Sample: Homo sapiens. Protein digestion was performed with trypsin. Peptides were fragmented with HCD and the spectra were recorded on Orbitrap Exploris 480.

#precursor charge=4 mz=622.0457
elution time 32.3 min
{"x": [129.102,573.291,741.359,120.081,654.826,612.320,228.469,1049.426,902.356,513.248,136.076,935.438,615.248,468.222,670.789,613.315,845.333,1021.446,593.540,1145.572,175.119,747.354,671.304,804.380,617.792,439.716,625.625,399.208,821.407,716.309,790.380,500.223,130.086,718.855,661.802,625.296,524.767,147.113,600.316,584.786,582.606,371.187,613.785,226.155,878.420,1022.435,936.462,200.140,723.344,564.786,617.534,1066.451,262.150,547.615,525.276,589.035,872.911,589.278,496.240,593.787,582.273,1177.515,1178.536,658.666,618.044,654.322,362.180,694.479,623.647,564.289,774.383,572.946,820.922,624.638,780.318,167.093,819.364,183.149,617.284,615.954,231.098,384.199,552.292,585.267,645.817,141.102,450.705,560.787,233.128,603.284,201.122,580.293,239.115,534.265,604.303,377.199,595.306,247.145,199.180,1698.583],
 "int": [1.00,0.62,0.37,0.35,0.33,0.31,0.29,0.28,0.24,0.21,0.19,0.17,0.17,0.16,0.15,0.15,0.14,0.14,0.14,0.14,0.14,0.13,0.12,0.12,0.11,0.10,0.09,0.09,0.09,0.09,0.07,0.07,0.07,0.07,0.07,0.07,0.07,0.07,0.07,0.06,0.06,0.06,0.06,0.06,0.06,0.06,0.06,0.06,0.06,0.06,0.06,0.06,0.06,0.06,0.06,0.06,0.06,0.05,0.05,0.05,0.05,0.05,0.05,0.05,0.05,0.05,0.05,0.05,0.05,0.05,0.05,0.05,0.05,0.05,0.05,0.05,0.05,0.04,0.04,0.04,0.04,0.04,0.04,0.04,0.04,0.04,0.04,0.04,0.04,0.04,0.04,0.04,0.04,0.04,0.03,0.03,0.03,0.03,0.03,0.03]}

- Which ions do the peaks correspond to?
  120.081	imm(F)
136.076	imm(Y)
175.119	y1
231.098	int(TE)
262.150	y2
362.180	y6-18^2+
371.187	y6^2+
399.208	y3
439.716	y7^2+
468.222	y8^2+
500.223	b4
513.248	y4
524.767	y9^2+
534.265	int(PLGHE)
547.615	y14^3+
564.289	y10-18^2+
564.786	y10-17^2+
573.291	y10^2+
582.273	b15^3+
582.606	b15^3+ isotope
595.306	y5-17
612.320	y5
615.248	b5
617.534	precursor-18^4+
617.792	precursor-17^4+
618.044	precursor-17^4+ isotope
625.296	b16^3+
625.625	b16^3+ isotope
645.817	y11-18^2+
654.826	y11^2+
661.802	b11-18^2+
670.789	b11^2+
716.309	b6
723.344	y6-18
741.359	y6
804.380	b14^2+
820.922	y14^2+
845.333	b7
872.911	b15^2+
878.420	y7
902.356	b8
935.438	y8
1049.426	b9
1145.572	y10
1177.515	b10

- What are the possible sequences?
  DNRNDTEGFKYPLGHEVNHSR, 99%

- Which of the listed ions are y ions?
  y1, y2, y3, y4, y5, y6, y7, y8, y9, y10, y11 and y14.